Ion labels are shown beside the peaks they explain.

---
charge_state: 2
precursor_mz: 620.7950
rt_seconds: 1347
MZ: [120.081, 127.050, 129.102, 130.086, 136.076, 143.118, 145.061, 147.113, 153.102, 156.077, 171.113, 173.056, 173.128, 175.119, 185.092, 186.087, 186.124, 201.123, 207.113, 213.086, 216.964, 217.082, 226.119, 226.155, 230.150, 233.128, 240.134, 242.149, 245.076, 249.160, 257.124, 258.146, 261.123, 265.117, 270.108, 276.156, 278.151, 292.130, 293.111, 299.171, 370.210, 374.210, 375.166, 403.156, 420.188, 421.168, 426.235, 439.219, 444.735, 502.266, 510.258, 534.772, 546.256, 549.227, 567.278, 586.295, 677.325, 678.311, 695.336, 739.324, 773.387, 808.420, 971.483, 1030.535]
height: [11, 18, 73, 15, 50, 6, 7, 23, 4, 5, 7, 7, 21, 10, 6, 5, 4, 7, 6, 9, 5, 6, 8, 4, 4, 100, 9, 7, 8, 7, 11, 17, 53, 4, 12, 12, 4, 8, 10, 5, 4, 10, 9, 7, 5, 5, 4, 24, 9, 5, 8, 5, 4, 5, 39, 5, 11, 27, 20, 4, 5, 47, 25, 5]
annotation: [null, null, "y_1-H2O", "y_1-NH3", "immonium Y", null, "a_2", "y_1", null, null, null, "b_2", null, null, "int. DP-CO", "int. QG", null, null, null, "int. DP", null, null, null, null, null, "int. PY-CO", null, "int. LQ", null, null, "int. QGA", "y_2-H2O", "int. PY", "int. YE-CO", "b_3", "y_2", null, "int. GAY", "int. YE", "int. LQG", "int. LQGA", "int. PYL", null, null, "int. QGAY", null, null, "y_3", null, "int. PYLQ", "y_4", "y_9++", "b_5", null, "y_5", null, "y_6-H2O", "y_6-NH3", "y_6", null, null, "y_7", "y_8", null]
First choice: GDPYLQGAYEK
Reliability: almost certain, 99%
Runners-up: -
Theoretical neutral mass: 1239.5772 Da; Share of listed intensity explained: 76%; Backbone bonds with an ion: 9 of 10; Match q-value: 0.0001; Protein match: glucan 1,3-beta-glucosidase (AA0117_g8898, A0A177DD91); Position in protein: 118-128; Peptide ends: one end was not made by the enzyme; Order not fixed by the main ion series: G1-D2

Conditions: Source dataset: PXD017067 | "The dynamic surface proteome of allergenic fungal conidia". The sample: organism: Alternaria alternata; material: resting conidia. Proteolysis: trypsin. Source instrument: Q Exactive.